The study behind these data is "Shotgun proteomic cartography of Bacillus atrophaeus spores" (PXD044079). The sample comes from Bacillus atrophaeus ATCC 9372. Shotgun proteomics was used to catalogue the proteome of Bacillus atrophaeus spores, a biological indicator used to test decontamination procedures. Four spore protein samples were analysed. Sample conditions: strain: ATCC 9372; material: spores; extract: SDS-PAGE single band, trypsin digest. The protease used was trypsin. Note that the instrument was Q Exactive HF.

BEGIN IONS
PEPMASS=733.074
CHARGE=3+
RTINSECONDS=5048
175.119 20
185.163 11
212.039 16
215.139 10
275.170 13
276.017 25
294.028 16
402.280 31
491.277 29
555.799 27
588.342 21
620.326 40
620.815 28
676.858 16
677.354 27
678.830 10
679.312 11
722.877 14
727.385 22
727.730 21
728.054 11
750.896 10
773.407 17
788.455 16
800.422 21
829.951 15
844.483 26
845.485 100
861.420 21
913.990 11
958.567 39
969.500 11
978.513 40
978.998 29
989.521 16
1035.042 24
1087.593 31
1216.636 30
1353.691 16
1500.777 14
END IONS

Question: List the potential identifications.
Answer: KLENIVFHEELGSLADKVR
Confidence: very strong

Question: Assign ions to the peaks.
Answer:
| m/z | ion |
|---|---|
| 175.119 | y1 |
| 402.280 | y3 |
| 588.342 | y5 |
| 788.455 | y7 |
| 845.485 | y8 |
| 958.567 | y9 |
| 1087.593 | y10 |
| 1216.636 | y11 |
| 1353.691 | y12 |
| 677.354 | y12++ |
| 1500.777 | y13 |
| 750.896 | y13++ |
| 800.422 | y14++ |
| 913.990 | y16++ |
| 978.513 | y17++ |
| 1035.042 | y18++ |
| 844.483 | b7 |
| 491.277 | b8++ |
| 555.799 | b9++ |
| 620.326 | b10++ |
| 676.858 | b11++ |
| 969.500 | y17-H2O++ |
| 727.385 | p-NH3+++ |